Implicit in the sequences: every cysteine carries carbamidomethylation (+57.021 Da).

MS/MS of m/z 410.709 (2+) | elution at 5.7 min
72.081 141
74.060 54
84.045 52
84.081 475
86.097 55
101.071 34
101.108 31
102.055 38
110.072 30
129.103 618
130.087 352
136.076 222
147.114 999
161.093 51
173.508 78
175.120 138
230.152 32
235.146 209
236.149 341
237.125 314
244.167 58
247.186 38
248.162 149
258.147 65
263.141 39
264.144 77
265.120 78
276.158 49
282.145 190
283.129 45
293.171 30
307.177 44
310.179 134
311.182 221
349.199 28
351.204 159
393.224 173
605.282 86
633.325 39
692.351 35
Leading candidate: SKDDVEK (prob. 95%)
Monoisotopic mass: 819.3974 Da
Bonds covered: 3 of 6
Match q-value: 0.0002
Precursor neutral mass: 819.403 Da
Residues the ladder does not order: S1-K2, D3-V5
Fragment annotation:
147.114,y1
129.103,y1-H2O
84.081,immonium K-NH3
130.087,y1-NH3
72.081,immonium V
605.282,y5
258.147,y2-H2O
84.045,immonium E-H2O
276.158,y2
102.055,immonium E
101.108,immonium K

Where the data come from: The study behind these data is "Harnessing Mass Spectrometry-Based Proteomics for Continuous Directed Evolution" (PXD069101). The sample under study is from Saccharomyces cerevisiae. Sample conditions: method: nano C18 LC, Orbitrap Fusion DDA, label-free. The protein sample was treated with trypsin for digestion. The technique used to fragment the peptides was HCD.